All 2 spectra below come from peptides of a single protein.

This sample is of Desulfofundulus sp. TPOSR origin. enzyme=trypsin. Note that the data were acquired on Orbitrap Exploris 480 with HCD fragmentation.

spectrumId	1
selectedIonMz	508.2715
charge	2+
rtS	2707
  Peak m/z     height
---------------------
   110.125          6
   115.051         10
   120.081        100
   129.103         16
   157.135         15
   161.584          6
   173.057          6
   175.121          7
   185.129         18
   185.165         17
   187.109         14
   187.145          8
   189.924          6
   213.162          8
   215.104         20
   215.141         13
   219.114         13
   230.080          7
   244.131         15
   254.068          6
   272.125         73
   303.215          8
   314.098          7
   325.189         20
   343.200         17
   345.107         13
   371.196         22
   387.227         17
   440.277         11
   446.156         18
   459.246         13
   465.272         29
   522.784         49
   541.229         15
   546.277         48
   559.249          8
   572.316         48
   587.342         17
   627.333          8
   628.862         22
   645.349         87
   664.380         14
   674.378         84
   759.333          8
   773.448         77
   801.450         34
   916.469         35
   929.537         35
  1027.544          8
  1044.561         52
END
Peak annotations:
175.121	y1+
459.246	y3+
546.277	y4+
645.349	y5+
801.450	y7+
916.469	y8+
215.104	b2+
272.125	b3+
371.196	b4+
627.333	y5-H2O+
187.109	a2+
244.131	a3+
343.200	a4+
120.081	immonium F
Rank 1: VDGVVSFHR
Probability: 99%

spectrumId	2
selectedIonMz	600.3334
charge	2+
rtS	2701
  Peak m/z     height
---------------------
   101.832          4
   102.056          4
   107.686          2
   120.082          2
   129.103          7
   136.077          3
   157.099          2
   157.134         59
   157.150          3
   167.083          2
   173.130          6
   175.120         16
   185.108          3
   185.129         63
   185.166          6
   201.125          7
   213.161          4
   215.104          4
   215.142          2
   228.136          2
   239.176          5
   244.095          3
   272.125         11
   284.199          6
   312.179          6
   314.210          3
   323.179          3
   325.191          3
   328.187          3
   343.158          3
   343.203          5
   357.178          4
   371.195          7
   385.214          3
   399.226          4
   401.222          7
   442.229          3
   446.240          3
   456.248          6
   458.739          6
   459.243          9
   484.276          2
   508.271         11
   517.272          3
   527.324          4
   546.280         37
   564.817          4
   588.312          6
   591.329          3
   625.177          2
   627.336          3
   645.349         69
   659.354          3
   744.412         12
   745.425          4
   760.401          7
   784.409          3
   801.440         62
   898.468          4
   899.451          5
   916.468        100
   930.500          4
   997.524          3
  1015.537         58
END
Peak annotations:
175.120	y1+
312.179	y2+
459.243	y3+
546.280	y4+
645.349	y5+
323.179	y5++
744.412	y6+
801.440	y7+
401.222	y7++
916.468	y8+
458.739	y8++
1015.537	y9+
508.271	y9++
564.817	y10++
185.129	b2+
284.199	b3+
399.226	b4+
456.248	b5+
627.336	y5-H2O+
784.409	y7-NH3+
997.524	y9-H2O+
157.134	a2+
591.329	precursor-H2O++
129.103	int(GV-CO)
157.099	int(GV)
185.166	int(LV-CO)
213.161	int(LV)
215.104	int(VD)
272.125	int(VDG)
328.187	int(LVD)
371.195	int(VDGV)
120.082	immonium F
Rank 1: ALVDGVVSFHR
Probability: 99%

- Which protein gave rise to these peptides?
  Large ribosomal subunit protein bL27 (rpmA, A0A1M6FIC6, Desulfofundulus thermosubterraneus).

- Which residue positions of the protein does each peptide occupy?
  ALVDGVVSFHR (61-71), VDGVVSFHR (63-71).

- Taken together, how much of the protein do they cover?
  Of 89 residues, they cover 11 (12%).